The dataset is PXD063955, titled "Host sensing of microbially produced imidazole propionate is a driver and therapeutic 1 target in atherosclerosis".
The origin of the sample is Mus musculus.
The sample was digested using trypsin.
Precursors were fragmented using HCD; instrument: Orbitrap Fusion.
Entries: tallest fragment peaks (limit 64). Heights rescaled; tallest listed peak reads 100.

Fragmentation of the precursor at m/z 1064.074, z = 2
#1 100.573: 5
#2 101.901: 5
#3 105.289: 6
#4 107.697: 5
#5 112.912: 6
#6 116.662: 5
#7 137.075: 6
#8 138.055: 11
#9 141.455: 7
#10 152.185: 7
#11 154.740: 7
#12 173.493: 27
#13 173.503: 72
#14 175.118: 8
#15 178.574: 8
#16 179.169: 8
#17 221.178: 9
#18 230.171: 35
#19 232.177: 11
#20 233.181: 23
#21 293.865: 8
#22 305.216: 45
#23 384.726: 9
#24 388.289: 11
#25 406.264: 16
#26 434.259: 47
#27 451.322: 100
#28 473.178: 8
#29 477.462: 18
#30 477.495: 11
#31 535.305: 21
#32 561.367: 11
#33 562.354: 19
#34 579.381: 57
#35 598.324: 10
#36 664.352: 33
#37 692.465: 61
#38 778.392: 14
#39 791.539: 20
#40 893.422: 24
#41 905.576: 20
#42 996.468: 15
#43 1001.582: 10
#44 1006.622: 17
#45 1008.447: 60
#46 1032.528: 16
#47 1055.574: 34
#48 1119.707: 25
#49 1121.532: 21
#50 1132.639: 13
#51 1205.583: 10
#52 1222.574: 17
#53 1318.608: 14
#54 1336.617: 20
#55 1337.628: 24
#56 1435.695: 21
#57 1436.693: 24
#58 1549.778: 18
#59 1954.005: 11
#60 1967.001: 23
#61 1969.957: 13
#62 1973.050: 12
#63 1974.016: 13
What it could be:
1. [TMTpro]-ETENDDLTNVIQK[TMTpro] 99%
Calculated mass: 2126.1352 Da | Intensity explained: 61% | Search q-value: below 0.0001 | From protein: Importin-7 (Ipo7, Q9EPL8) | Location: 552-564 | Order not fixed by the main ion series: none
Ion assignments:
m/z 305.216: cleaved tag
m/z 406.264: a1
m/z 434.259: b1
m/z 451.322: y1
m/z 535.305: b2
m/z 561.367: y2-H2O
m/z 562.354: y2-NH3
m/z 579.381: y2
m/z 664.352: b3
m/z 692.465: y3
m/z 778.392: b4
m/z 791.539: y4
m/z 893.422: b5
m/z 905.576: y5
m/z 1006.622: y6
m/z 1008.447: b6
m/z 1055.574: prec-NH3++
m/z 1119.707: y7
m/z 1121.532: b7
m/z 1222.574: b8
m/z 1318.608: b9-H2O
m/z 1336.617: b9
m/z 1337.628: b9 13C
m/z 1435.695: b10
m/z 1436.693: b10 13C